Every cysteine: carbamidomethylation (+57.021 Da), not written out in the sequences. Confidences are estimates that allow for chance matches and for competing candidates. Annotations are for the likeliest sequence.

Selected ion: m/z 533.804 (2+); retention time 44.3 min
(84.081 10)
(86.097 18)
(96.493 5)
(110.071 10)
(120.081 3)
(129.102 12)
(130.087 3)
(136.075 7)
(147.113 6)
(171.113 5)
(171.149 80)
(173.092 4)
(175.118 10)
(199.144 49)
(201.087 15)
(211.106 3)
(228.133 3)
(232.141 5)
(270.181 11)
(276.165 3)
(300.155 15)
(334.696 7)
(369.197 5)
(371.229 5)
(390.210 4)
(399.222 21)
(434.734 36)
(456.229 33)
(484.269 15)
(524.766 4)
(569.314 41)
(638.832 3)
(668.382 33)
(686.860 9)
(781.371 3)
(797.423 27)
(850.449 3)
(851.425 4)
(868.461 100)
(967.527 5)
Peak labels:
mz,ion
86.097,imm(L/I)
110.071,imm(H)
171.113,internal VA
171.149,a2
173.092,internal AE-CO
175.118,y1
199.144,b2
201.087,internal AE
232.141,y2
270.181,b3
300.155,internal VAE
334.696,y6^2
369.197,y3
371.229,a4
390.210,y7-H2O^2
399.222,b4
434.734,y8^2
456.229,y4
484.269,y9^2
569.314,y5
668.382,y6
797.423,y7
850.449,y8-H2O
868.461,y8
967.527,y9
Match: VVAEVISHGR
Assignment confidence: high
Alternative assignments: none
Explained intensity: 88%
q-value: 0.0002

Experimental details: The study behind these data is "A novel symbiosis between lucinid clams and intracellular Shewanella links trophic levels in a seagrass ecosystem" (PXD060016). Sample details: organism: Loripes orbiculatus with symbionts (Candidatus Thiodiazotropha taylori, Shewanella sp.); material: gill tissue; setting: intertidal seagrass sediment. Peptides were generated by digestion with trypsin. Precursors were fragmented using HCD; instrument: Q Exactive HF.